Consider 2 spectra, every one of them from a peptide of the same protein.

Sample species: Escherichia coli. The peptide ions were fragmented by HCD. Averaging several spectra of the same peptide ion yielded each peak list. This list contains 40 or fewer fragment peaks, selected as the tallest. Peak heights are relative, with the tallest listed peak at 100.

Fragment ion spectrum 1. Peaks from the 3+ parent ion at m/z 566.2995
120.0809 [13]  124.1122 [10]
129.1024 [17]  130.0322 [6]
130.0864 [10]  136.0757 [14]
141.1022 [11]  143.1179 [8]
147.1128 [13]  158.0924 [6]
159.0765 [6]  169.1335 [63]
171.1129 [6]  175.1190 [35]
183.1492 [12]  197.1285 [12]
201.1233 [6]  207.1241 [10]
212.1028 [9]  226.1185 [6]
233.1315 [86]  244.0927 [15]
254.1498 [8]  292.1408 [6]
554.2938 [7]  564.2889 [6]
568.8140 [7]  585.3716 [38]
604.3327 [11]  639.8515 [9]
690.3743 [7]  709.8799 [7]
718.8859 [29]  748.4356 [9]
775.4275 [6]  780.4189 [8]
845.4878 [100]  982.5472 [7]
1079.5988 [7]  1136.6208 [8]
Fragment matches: 136.0757 is imm Y, 143.1179 is int(LG-CO), 158.0924 is y1-NH3, 159.0765 is int(GT), 171.1129 is int(LG), 175.1190 is y1, 197.1285 is b2-CH4SO, 226.1185 is int(AGP), 233.1315 is a2, 254.1498 is b3-CH4SO, 292.1408 is int(GPH), 554.2938 is b7-CH4SO, 568.8140 is y10++, 585.3716 is y5, 604.3327 is y11++, 639.8515 is y12++, 690.3743 is y13++, 709.8799 is y14-H2O++, 718.8859 is y14++, 748.4356 is y6, 775.4275 is y15++, 845.4878 is y7, 982.5472 is y8, 1079.5988 is y9, 1136.6208 is y10
Rank 1: M[Oxidation]LGTAAGPHPYPTIVR (prob. 99%)

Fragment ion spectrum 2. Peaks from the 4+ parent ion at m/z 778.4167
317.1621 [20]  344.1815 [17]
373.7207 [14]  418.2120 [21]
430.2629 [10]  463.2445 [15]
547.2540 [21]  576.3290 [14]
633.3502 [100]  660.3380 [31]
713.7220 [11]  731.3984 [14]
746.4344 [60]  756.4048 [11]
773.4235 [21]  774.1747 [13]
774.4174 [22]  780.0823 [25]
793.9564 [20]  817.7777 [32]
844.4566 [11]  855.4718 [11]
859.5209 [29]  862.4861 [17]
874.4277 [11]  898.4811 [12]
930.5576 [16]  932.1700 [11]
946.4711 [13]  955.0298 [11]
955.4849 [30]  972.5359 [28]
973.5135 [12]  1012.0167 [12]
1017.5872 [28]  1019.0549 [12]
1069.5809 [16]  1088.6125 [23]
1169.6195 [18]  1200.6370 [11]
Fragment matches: 317.1621 is b3, 344.1815 is int(TEI), 373.7207 is y6++, 418.2120 is b4, 430.2629 is y7++, 463.2445 is y3, 547.2540 is b5, 576.3290 is y4, 633.3502 is y5, 660.3380 is b6, 731.3984 is y29++++, 746.4344 is y6, 756.4048 is y23+++, 773.4235 is b7, 780.0823 is y24+++, 793.9564 is y16++, 817.7777 is y25+++, 844.4566 is b8, 855.4718 is y26+++, 859.5209 is y7, 862.4861 is y17++, 898.4811 is y27+++, 930.5576 is y8, 932.1700 is y28+++, 946.4711 is b20-H2O++, 955.0298 is y19++, 955.4849 is b20++, 1012.0167 is b21++, 1017.5872 is y9, 1019.0549 is y21++, 1069.5809 is y22++, 1169.6195 is y24++
Rank 1: MGKTEIIAETGAGQHGVASALASALLGLKC[Carbamidomethyl]R (prob. 99%)

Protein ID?
Tryptophan synthase beta chain (trpB, P0A879).

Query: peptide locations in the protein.
MGKTEIIAETGAGQHGVASALASALLGLKCR (101-131), MLGTAAGPHPYPTIVR (187-202).

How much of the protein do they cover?
Coverage = 47/397 residues = 12%.